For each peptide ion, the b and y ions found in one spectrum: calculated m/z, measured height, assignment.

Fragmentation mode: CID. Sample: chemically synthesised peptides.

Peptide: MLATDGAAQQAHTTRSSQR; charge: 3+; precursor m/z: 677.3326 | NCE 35
> <1640.781, 1> [b(16)]
> <1397.648, 1> [b(14)]
> <1299.651, 1> [y(11)]
> <1296.600, 1> [b(13)]
> <1195.552, 4> [b(12)]
> <1171.593, 1> [y(10)]
> <1058.494, 4> [b(11)]
> <1043.534, 1> [y(9)]
> <987.456, 3> [b(10)]
> <972.497, 1> [y(8)]
> <949.975, 102> [y(18)^2+]
> <928.439, 5> [b(18)^2+]
> <893.433, 1000> [y(17)^2+]
> <864.410, 1> [b(17)^2+]
> <859.398, 76> [b(9)]
> <857.914, 392> [y(16)^2+]
> <835.438, 4> [y(7)]
> <807.391, 251> [y(15)^2+]
> <777.378, 1> [b(15)^2+]
> <749.877, 325> [y(14)^2+]
> <734.390, 4> [y(6)]
> <731.339, 7> [b(8)]
> <721.366, 42> [y(13)^2+]
> <699.328, 2> [b(14)^2+]
> <685.848, 74> [y(12)^2+]
> <660.302, 43> [b(7)]
> <650.329, 71> [y(11)^2+]
> <648.804, 5> [b(13)^2+]
> <598.280, 11> [b(12)^2+]
> <589.265, 5> [b(6)]
> <586.300, 24> [y(10)^2+]
> <532.244, 28> [b(5)]
> <522.271, 21> [y(9)^2+]
> <486.752, 24> [y(8)^2+]
> <477.242, 5> [y(4)]
> <418.223, 24> [y(7)^2+]
> <417.217, 14> [b(4)]
> <390.210, 1> [y(3)]
> <367.699, 6> [y(6)^2+]
> <317.175, 6> [y(5)^2+]
> <316.169, 41> [b(3)]
> <303.178, 1> [y(2)]
> <245.132, 51> [b(2)]
> <239.124, 1> [y(4)^2+]

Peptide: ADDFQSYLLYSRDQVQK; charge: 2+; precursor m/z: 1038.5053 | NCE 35
> <1929.898, 53> [b(16)]
> <1889.939, 1> [y(15)]
> <1801.839, 328> [b(15)]
> <1774.912, 40> [y(14)]
> <1702.771, 119> [b(14)]
> <1627.844, 25> [y(13)]
> <1574.712, 407> [b(13)]
> <1499.785, 184> [y(12)]
> <1459.685, 88> [b(12)]
> <1412.753, 136> [y(11)]
> <1303.584, 8> [b(11)]
> <1249.690, 309> [y(10)]
> <1216.552, 32> [b(10)]
> <1136.606, 397> [y(9)]
> <1053.489, 52> [b(9)]
> <1023.522, 522> [y(8)]
> <1002.987, 34> [y(16)^2+]
> <965.453, 64> [b(16)^2+]
> <945.473, 1000> [y(15)^2+]
> <940.405, 101> [b(8)]
> <901.423, 49> [b(15)^2+]
> <887.960, 864> [y(14)^2+]
> <860.458, 453> [y(7)]
> <851.889, 31> [b(14)^2+]
> <827.321, 43> [b(7)]
> <814.426, 66> [y(13)^2+]
> <773.426, 130> [y(6)]
> <750.396, 90> [y(12)^2+]
> <730.346, 14> [b(12)^2+]
> <706.880, 23> [y(11)^2+]
> <664.257, 35> [b(6)]
> <625.349, 6> [y(10)^2+]
> <617.325, 55> [y(5)]
> <577.225, 62> [b(5)]
> <512.265, 7> [y(8)^2+]
> <502.298, 133> [y(4)]
> <449.167, 19> [b(4)]
> <374.240, 42> [y(3)]
> <302.098, 19> [b(3)]

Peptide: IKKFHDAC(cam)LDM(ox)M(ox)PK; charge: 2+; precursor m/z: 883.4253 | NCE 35
> <1524.664, 39> [y(12)]
> <1396.569, 316> [y(11)]
> <1249.501, 415> [y(10)]
> <1228.614, 851> [b(10)]
> <1113.587, 162> [b(9)]
> <1112.442, 403> [y(9)]
> <1000.503, 80> [b(8)]
> <997.415, 551> [y(8)]
> <926.378, 213> [y(7)]
> <840.473, 117> [b(7)]
> <826.883, 156> [y(13)^2+]
> <810.373, 38> [b(13)^2+]
> <769.436, 1000> [b(6)]
> <766.347, 82> [y(6)]
> <762.836, 208> [y(12)^2+]
> <761.846, 33> [b(12)^2+]
> <698.788, 65> [y(11)^2+]
> <654.409, 325> [b(5)]
> <653.263, 214> [y(5)]
> <625.254, 86> [y(10)^2+]
> <538.236, 651> [y(4)]
> <517.350, 79> [b(4)]
> <499.211, 180> [y(8)^2+]
> <370.281, 154> [b(3)]

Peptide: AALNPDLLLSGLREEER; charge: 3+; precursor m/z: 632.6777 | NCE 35
> <1178.678, 1> [b(12)]
> <1065.594, 1> [b(11)]
> <1008.572, 1> [b(10)]
> <975.485, 1> [y(8)]
> <921.540, 1> [b(9)]
> <912.994, 11> [y(16)^2+]
> <888.453, 1> [y(7)]
> <877.476, 299> [y(15)^2+]
> <861.457, 2> [b(16)^2+]
> <831.432, 1> [y(6)]
> <820.934, 503> [y(14)^2+]
> <808.456, 2> [b(8)]
> <796.936, 6> [b(15)^2+]
> <763.912, 1000> [y(13)^2+]
> <732.414, 2> [b(14)^2+]
> <715.386, 17> [y(12)^2+]
> <695.372, 1> [b(7)]
> <667.893, 2> [b(13)^2+]
> <657.872, 13> [y(11)^2+]
> <601.330, 23> [y(10)^2+]
> <544.788, 17> [y(9)^2+]
> <488.246, 13> [y(8)^2+]
> <467.261, 1> [b(5)]
> <444.730, 7> [y(7)^2+]
> <433.204, 1> [y(3)]
> <416.220, 1> [y(6)^2+]
> <370.208, 57> [b(4)]
> <359.678, 1> [y(5)^2+]
> <304.162, 6> [y(2)]
> <256.166, 29> [b(3)]

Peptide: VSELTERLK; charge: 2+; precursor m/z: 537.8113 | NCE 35
> <975.547, 111> [y(8)]
> <928.510, 279> [b(8)]
> <888.515, 272> [y(7)]
> <815.426, 134> [b(7)]
> <759.472, 533> [y(6)]
> <659.325, 31> [b(6)]
> <646.388, 896> [y(5)]
> <545.341, 191> [y(4)]
> <530.282, 35> [b(5)]
> <488.277, 1000> [y(8)^2+]
> <464.759, 13> [b(8)^2+]
> <444.761, 454> [y(7)^2+]
> <429.234, 85> [b(4)]
> <416.298, 277> [y(3)]
> <408.217, 37> [b(7)^2+]
> <380.240, 113> [y(6)^2+]
> <323.698, 13> [y(5)^2+]
> <316.150, 136> [b(3)]
> <273.174, 1> [y(4)^2+]
> <260.197, 44> [y(2)]
> <187.108, 82> [b(2)]

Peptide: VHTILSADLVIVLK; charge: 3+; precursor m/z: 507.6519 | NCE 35
> <1261.751, 7> [b(12)]
> <1162.683, 4> [b(11)]
> <1070.682, 2> [y(10)]
> <1049.599, 33> [b(10)]
> <957.598, 39> [y(9)]
> <950.531, 134> [b(9)]
> <870.566, 50> [y(8)]
> <837.446, 335> [b(8)]
> <799.529, 347> [y(7)]
> <722.420, 138> [b(7)]
> <711.440, 26> [y(13)^2+]
> <687.921, 263> [b(13)^2+]
> <684.502, 256> [y(6)]
> <651.382, 177> [b(6)]
> <631.379, 412> [b(12)^2+]
> <592.387, 78> [y(11)^2+]
> <581.845, 337> [b(11)^2+]
> <571.418, 1000> [y(5)]
> <564.350, 218> [b(5)]
> <535.845, 24> [y(10)^2+]
> <525.303, 463> [b(10)^2+]
> <479.303, 530> [y(9)^2+]
> <475.769, 895> [b(9)^2+]
> <472.349, 920> [y(4)]
> <451.266, 103> [b(4)]
> <435.787, 251> [y(8)^2+]
> <419.227, 576> [b(8)^2+]
> <400.268, 186> [y(7)^2+]
> <361.713, 192> [b(7)^2+]
> <359.265, 268> [y(3)]
> <342.755, 193> [y(6)^2+]
> <338.182, 17> [b(3)]
> <326.195, 72> [b(6)^2+]
> <286.213, 39> [y(5)^2+]
> <260.197, 140> [y(2)]
> <237.135, 18> [b(2)]
> <236.678, 18> [y(4)^2+]
> <226.137, 15> [b(4)^2+]
> <180.136, 5> [y(3)^2+]
> <147.113, 28> [y(1)]

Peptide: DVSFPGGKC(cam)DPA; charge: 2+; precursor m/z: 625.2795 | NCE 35
> <1134.525, 1> [y(11)]
> <1063.451, 218> [b(10)]
> <1035.456, 51> [y(10)]
> <948.424, 64> [y(9)]
> <801.356, 1000> [y(8)]
> <788.394, 12> [b(8)]
> <704.303, 42> [y(7)]
> <660.299, 7> [b(7)]
> <647.282, 19> [y(6)]
> <603.277, 12> [b(6)]
> <590.260, 14> [y(5)]
> <580.756, 66> [b(11)^2+]
> <567.766, 19> [y(11)^2+]
> <546.256, 17> [b(5)]
> <532.229, 10> [b(10)^2+]
> <518.232, 114> [y(10)^2+]
> <474.716, 91> [y(9)^2+]
> <462.165, 8> [y(4)]
> <449.203, 52> [b(4)]
> <401.182, 150> [y(8)^2+]
> <352.655, 1> [y(7)^2+]
> <324.145, 1> [y(6)^2+]
> <302.135, 53> [y(3)]
> <215.103, 49> [b(2)]
> <187.108, 72> [y(2)]

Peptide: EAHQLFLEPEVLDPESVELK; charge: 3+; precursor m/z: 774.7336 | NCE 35
> <1521.758, 35> [b(13)]
> <1483.753, 2> [y(13)]
> <1406.731, 12> [b(12)]
> <1354.710, 58> [y(12)]
> <1293.647, 43> [b(11)]
> <1257.657, 16> [y(11)]
> <1194.579, 205> [b(10)]
> <1128.615, 75> [y(10)]
> <1088.544, 183> [b(19)^2+]
> <1065.536, 9> [b(9)]
> <1061.557, 14> [y(18)^2+]
> <1032.002, 107> [b(18)^2+]
> <1029.546, 461> [y(9)]
> <968.484, 847> [b(8)]
> <967.481, 142> [b(17)^2+]
> <928.998, 15> [y(16)^2+]
> <916.462, 898> [y(8)]
> <874.430, 48> [b(15)^2+]
> <872.456, 31> [y(15)^2+]
> <839.441, 173> [b(7)]
> <809.909, 23> [b(14)^2+]
> <801.435, 777> [y(7)]
> <798.922, 17> [y(14)^2+]
> <761.383, 234> [b(13)^2+]
> <742.380, 167> [y(13)^2+]
> <726.357, 118> [b(6)]
> <704.383, 1000> [y(6)]
> <703.869, 1000> [b(12)^2+]
> <677.859, 953> [y(12)^2+]
> <647.327, 948> [b(11)^2+]
> <629.332, 16> [y(11)^2+]
> <597.793, 101> [b(10)^2+]
> <579.289, 36> [b(5)]
> <575.340, 43> [y(5)]
> <564.811, 49> [y(10)^2+]
> <533.272, 24> [b(9)^2+]
> <515.277, 23> [y(9)^2+]
> <488.308, 23> [y(4)]
> <484.745, 57> [b(8)^2+]
> <466.204, 12> [b(4)]
> <458.735, 21> [y(8)^2+]
> <420.224, 5> [b(7)^2+]
> <401.221, 135> [y(7)^2+]
> <389.239, 45> [y(3)]
> <338.146, 11> [b(3)]
> <290.148, 2> [b(5)^2+]
> <288.174, 2> [y(5)^2+]
> <260.197, 20> [y(2)]

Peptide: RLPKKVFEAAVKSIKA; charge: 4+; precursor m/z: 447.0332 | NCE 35
> <1239.757, 5> [b(11)]
> <1162.683, 3> [y(11)]
> <1140.689, 2> [b(10)]
> <1069.652, 6> [b(9)]
> <1063.615, 10> [y(10)]
> <998.615, 5> [b(8)]
> <916.546, 43> [y(9)]
> <869.572, 7> [b(7)]
> <815.009, 4> [y(15)^2+]
> <787.504, 78> [y(8)]
> <784.488, 65> [b(14)^2+]
> <758.466, 17> [y(14)^2+]
> <727.946, 43> [b(13)^2+]
> <722.504, 24> [b(6)]
> <716.466, 45> [y(7)]
> <709.940, 18> [y(13)^2+]
> <684.430, 98> [b(12)^2+]
> <645.893, 200> [y(12)^2+]
> <645.429, 200> [y(6)]
> <623.435, 45> [b(5)]
> <620.382, 530> [b(11)^2+]
> <581.845, 816> [y(11)^2+]
> <570.848, 419> [b(10)^2+]
> <566.026, 365> [b(15)^3+]
> <546.361, 288> [y(5)]
> <543.675, 64> [y(15)^3+]
> <535.329, 248> [b(9)^2+]
> <532.311, 510> [y(10)^2+]
> <523.328, 244> [b(14)^3+]
> <505.980, 37> [y(14)^3+]
> <499.811, 261> [b(8)^2+]
> <495.340, 811> [b(4)]
> <473.629, 79> [y(13)^3+]
> <458.777, 59> [y(9)^2+]
> <456.622, 137> [b(12)^3+]
> <435.290, 187> [b(7)^2+]
> <430.931, 1000> [y(12)^3+]
> <418.266, 288> [y(4)]
> <394.255, 282> [y(8)^2+]
> <388.233, 44> [y(11)^3+]
> <380.901, 67> [b(10)^3+]
> <367.245, 43> [b(3)]
> <361.755, 271> [b(6)^2+]
> <358.737, 86> [y(7)^2+]
> <357.222, 63> [b(9)^3+]
> <355.210, 26> [y(10)^3+]
> <333.543, 117> [b(8)^3+]
> <331.234, 32> [y(3)]
> <323.218, 49> [y(6)^2+]
> <312.221, 489> [b(5)^2+]
> <306.187, 4> [y(9)^3+]
> <273.684, 55> [y(5)^2+]
> <270.192, 145> [b(2)]
> <263.173, 7> [y(8)^3+]
> <248.174, 59> [b(4)^2+]
> <241.506, 10> [b(6)^3+]
> <239.494, 2> [y(7)^3+]
> <218.150, 72> [y(2)]
> <209.637, 13> [y(4)^2+]
> <208.483, 3> [b(5)^3+]
> <184.126, 6> [b(3)^2+]
> <166.121, 2> [y(3)^2+]
> <165.785, 2> [b(4)^3+]

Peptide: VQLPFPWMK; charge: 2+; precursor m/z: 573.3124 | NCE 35
> <1046.549, 2> [y(8)]
> <999.512, 30> [b(8)]
> <918.491, 537> [y(7)]
> <868.472, 9> [b(7)]
> <805.407, 1000> [y(6)]
> <708.354, 14> [y(5)]
> <682.392, 4> [b(6)]
> <585.340, 24> [b(5)]
> <561.285, 61> [y(4)]
> <523.778, 28> [y(8)^2+]
> <464.233, 6> [y(3)]
> <459.749, 56> [y(7)^2+]
> <438.271, 10> [b(4)]
> <403.207, 12> [y(6)^2+]
> <354.681, 1> [y(5)^2+]
> <341.218, 334> [b(3)]
> <281.146, 1> [y(4)^2+]
> <278.153, 6> [y(2)]
> <228.134, 390> [b(2)]